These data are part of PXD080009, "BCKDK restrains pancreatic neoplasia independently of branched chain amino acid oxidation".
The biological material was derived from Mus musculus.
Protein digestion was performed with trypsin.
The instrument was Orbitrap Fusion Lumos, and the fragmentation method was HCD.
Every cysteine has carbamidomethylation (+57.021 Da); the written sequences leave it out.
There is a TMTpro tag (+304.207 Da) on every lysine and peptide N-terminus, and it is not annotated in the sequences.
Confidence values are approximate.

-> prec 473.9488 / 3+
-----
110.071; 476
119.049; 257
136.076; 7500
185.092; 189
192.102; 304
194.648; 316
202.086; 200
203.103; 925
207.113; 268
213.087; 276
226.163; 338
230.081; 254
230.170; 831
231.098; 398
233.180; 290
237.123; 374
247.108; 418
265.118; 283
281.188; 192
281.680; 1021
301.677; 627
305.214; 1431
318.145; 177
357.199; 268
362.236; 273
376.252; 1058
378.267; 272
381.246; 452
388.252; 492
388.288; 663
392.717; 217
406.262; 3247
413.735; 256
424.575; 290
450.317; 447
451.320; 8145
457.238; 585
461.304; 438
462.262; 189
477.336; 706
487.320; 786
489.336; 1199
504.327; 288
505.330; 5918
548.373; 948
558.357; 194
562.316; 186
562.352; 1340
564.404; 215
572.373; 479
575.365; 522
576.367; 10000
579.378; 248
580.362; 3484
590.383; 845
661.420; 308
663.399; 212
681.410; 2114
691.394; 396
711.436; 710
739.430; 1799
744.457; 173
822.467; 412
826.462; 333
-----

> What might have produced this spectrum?
TVAYTEK (confident)

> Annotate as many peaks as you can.
451.320 y1; 226.163 y1++; 580.362 y2; 681.410 y3; 406.262 b1; 505.330 b2; 576.367 b3; 739.430 b4; 562.352 y2-H2O; 281.680 y2-H2O++; 663.399 y3-H2O; 826.462 y4-H2O; 413.735 y4-H2O++; 487.320 b2-H2O; 558.357 b3-H2O; 822.467 b5-H2O; 378.267 a1; 477.336 a2; 548.373 a3; 711.436 a4; 203.103 int TE-CO; 213.087 int TE-H2O; 231.098 int TE; 237.123 int YT-CO; 247.108 int YT-H2O; 265.118 int YT; 136.076 immonium Y; 305.214 tag ion

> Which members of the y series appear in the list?
y1, y2 and y3.